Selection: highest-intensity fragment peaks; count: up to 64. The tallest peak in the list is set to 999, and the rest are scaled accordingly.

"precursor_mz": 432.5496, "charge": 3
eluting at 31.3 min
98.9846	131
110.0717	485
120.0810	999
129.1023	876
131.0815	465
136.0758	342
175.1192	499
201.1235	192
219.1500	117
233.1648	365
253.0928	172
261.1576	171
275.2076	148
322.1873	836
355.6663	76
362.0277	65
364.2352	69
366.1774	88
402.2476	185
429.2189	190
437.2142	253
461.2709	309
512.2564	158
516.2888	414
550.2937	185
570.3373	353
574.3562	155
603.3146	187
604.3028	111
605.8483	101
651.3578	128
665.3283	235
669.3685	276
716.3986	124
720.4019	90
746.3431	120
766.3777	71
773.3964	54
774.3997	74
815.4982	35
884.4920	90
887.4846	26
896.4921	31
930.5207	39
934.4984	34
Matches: {"GRGSATTDLDFR": "99%"}
Elemental formula: C53H86N18O20
Calculated mass: 1294.6266 Da
Precursor mass error: +0.3 ppm
Matched intensity: 35%
Bond coverage: 7 of 11
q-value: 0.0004
Organism: Mus musculus
Assignments: 120.0810 imm F, 175.1192 y1, 322.1873 y2, 429.2189 b5, 437.2142 y3, 512.2564 b6-H2O, 550.2937 y4, 665.3283 y5, 746.3431 b8, 766.3777 y6
Apparently also in the isolation window: SAVRPASLNLNR (3+, m/z 433.25): 402.2476 y3, 516.2888 y4, 669.3685 b7, 884.4920 y8, 896.4921 b9

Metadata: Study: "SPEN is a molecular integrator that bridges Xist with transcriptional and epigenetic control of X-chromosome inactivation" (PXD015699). Taxonomy: Mus musculus. Experimental condition: material: nuclear extract; extract: GFP-trap immunoprecipitate. enzyme=trypsin. These are HCD spectra acquired on Q Exactive HF-X.